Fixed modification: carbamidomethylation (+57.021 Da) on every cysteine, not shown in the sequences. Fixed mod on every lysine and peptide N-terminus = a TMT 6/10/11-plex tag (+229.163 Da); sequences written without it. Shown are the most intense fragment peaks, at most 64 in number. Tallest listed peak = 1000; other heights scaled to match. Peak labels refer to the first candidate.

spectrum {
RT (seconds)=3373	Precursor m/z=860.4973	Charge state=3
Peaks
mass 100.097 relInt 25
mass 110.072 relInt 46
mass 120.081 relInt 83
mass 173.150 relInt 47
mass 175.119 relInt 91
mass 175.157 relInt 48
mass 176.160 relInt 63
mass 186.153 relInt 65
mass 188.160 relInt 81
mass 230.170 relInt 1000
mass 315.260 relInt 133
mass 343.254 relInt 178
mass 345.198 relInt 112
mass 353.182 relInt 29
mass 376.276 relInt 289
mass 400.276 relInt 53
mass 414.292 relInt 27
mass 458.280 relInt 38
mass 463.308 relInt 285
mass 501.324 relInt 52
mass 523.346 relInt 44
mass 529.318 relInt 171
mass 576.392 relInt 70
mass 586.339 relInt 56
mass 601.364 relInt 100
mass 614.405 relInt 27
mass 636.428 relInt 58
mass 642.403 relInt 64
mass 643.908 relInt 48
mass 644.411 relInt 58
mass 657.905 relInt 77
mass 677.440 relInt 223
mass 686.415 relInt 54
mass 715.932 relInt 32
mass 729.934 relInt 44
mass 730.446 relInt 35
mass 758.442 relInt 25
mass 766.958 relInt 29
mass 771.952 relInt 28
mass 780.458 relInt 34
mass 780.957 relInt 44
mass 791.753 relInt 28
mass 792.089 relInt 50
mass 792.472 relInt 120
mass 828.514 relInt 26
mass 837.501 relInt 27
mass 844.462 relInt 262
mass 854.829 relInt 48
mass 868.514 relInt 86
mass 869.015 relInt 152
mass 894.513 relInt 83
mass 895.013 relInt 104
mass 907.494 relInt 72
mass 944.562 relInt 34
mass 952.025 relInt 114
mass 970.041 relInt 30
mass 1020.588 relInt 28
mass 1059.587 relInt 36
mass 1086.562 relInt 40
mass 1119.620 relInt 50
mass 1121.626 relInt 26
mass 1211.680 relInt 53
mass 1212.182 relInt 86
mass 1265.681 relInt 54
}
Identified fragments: 376.28 is y1 +K | 463.31 is y2 +S | 576.39 is y3 +I | 677.44 is y4 +T | 792.47 is y5 +D | 907.49 is y6 +D | 1121.63 is y8 +TI | 1265.68 is y10 +GS | 868.51 is y12²⁺ +KI | 343.25 is b1 +L | 400.28 is b2 +G | 529.32 is b3 +E | 642.40 is b4 +L | 844.46 is b6 +SD | 601.36 is b7²⁺ +K | 657.91 is b8²⁺ +I | 686.42 is b9²⁺ +G | 729.93 is b10²⁺ +S | 780.46 is b11²⁺ +T | 894.51 is b13²⁺ +ID | 952.03 is b14²⁺ +D | 315.26 is a1 | 501.32 is a3 | 614.41 is a4 | 854.83 is precursor-NH3³⁺ | 230.17 is whole tag | 780.96 is b11²⁺ isotope | 869.02 is y12²⁺ isotope | 895.01 is b13²⁺ isotope
Candidate: LGELSDKIGSTIDDTISK
Probability: 99%
Modifications: only the fixed ones
Chemical formula: C104[13C]12H198N23[15N]3O38
Calculated monoisotopic mass: 2578.4674 Da
Mass error: +1.0 ppm
Matched intensity: 71%
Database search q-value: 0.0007
Protein match: Clathrin interactor 1 (Clint1, Q99KN9)
Location: 209-226
Organism: Mus musculus
Residues whose order the peaks leave open: S5-D6

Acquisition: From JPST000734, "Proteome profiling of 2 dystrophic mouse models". Material from Mus musculus was analysed. The sample: strain: C57BL/6 background; material: tibialis anterior muscle; health: mixed: healthy and Duchenne muscular dystrophy models; time: 16 weeks of age; multiplexed genotypes: wild type, mdx, mdx52 (3 mice each); fraction: IEF fraction 29. Proteolysis was carried out with trypsin. The spectra come from Q Exactive, and fragmentation was by HCD.